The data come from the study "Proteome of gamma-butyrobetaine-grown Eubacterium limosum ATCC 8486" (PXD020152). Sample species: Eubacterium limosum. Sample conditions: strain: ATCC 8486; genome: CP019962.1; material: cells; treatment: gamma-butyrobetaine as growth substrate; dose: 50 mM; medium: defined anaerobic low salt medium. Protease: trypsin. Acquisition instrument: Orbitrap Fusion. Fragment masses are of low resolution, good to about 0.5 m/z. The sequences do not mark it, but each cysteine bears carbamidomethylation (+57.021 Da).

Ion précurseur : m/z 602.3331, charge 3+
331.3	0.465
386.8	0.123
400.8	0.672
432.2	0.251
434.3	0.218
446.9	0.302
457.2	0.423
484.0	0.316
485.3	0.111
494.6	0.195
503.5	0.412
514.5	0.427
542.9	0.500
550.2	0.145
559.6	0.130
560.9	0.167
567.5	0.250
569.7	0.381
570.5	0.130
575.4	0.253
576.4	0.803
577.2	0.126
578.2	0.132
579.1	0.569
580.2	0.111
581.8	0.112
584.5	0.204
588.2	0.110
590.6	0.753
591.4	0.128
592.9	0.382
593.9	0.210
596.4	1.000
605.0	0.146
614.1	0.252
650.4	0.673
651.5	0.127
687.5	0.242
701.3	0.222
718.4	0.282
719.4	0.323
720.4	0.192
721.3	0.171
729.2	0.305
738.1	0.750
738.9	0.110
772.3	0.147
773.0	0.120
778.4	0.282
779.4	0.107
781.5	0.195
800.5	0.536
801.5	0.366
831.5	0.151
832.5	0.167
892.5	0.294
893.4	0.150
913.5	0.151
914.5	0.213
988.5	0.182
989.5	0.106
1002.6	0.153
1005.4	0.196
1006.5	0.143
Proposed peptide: KTETQIVINGAAFTSPK
Assignment confidence: 0.99
PTMs: none
Molecular formula: C80H133N21O26
Monoisotopic mass: 1803.9731 Da
Error: +2.4 ppm
Intensity explained: 48%
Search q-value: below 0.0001
Protein: Vitamin B12 dependent methionine synthase, activation domain (B2M23_10420, A0AAC9QUI6)
Order not fixed by the main ion series: K1-I6, P16-K17
Peak labels:
precursor-H2O^3: 596.4
b14^2: 738.1
y6: 650.4
b7^2: 400.8
b7: 800.5
b10^2: 542.9
y3: 331.3
b9^2: 514.5
b8^2: 457.2
y10^2: 503.5
y9^2: 446.9
y9: 892.5
y8: 778.4
b12^2: 614.1
y4: 432.2
b13^2: 687.5
b6: 701.3
b15^2: 781.5
b8: 913.5
y9 isotope: 893.4
b12-H2O^2: 605.0
y6 isotope: 651.5
y8 isotope: 779.4